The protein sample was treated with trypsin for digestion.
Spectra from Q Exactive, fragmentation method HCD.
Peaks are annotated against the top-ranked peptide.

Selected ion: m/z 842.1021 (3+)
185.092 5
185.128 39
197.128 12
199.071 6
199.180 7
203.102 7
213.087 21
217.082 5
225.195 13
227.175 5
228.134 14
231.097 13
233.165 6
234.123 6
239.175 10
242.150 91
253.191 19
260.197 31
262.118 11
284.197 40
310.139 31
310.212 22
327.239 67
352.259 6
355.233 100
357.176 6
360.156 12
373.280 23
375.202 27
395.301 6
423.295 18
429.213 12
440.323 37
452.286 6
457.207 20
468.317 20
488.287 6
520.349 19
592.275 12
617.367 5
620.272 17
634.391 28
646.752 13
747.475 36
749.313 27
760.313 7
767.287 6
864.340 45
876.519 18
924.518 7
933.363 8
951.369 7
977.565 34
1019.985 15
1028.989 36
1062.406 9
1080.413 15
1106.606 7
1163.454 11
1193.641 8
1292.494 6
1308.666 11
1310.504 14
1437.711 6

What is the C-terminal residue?
It is lysine (K).

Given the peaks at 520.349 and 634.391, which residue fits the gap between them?
Between the peaks lies a gap of 114.042, matching asparagine (N), for which the residue mass is 114.043.

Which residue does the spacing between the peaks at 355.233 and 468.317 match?
Gap 113.084: leucine or isoleucine (L/I), residue mass 113.084.

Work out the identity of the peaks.
260.20 (y2), 373.28 (y3), 520.35 (y4), 634.39 (y5), 747.48 (y6), 876.52 (y7), 977.57 (y8), 1106.61 (y9), 1193.64 (y10), 1308.67 (y11), 1437.71 (y12), 1028.99 (y17 2+), 185.13 (b2), 242.15 (b3), 355.23 (b4), 468.32 (b5), 924.52 (b9), 617.37 (y5-NH3), 1019.99 (y17-H2O 2+), 327.24 (a4), 440.32 (a5), 185.09 (internal PD-CO), 199.07 (internal SE-H2O), 199.18 (internal LL-CO), 203.10 (internal ET-CO), 213.09 (internal PD), 217.08 (internal SE), 227.18 (internal LL), 228.13 (internal IN), 231.10 (internal ET), 234.12 (internal NF-CO), 262.12 (internal NF), 284.20 (internal LGL), 310.14 (internal PPD), 357.18 (internal EIN), 360.16 (internal PDF), 375.20 (internal INF), 457.21 (internal PPDF), 488.29 (internal INFL), 620.27 (internal PPDFY), 749.31 (internal PPDFYE), 767.29 (internal PDFYED)

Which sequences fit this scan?
ALGLLPPDFYEDSETEINFLLK - almost certain, 99%